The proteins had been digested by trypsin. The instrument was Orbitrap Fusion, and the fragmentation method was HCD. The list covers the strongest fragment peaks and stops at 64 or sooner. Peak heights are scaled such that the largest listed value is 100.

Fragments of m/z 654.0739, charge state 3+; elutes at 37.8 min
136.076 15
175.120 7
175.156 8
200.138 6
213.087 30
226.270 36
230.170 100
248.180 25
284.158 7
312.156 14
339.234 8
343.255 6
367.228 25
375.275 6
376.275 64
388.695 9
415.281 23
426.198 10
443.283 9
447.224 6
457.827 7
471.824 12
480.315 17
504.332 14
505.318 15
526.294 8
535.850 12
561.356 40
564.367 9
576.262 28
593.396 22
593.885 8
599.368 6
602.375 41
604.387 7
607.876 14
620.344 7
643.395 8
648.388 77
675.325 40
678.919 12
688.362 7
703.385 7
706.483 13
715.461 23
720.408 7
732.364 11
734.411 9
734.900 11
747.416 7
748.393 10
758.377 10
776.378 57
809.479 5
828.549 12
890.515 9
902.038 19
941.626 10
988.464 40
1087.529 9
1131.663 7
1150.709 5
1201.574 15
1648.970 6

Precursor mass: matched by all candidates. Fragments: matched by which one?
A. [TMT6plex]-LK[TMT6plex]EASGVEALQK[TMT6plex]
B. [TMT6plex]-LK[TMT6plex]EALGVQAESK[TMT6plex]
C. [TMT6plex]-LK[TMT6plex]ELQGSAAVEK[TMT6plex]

Candidate C.

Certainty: 99%
Assignments: 230.170 whole tag | 648.388 parent-NH3(3+) | 376.275 y1 | 415.281 b3(2+) | 505.318 y2 | 607.876 b7(2+) | 471.824 b4(2+) | 535.850 b5(2+) | 678.919 b9(2+) | 890.515 y7 | 564.367 b6(2+) | 643.395 b8(2+) | 1131.663 y9 | 604.387 y3 | 599.368 b7-NH3(2+) | 343.255 b1 | 809.479 y11(2+)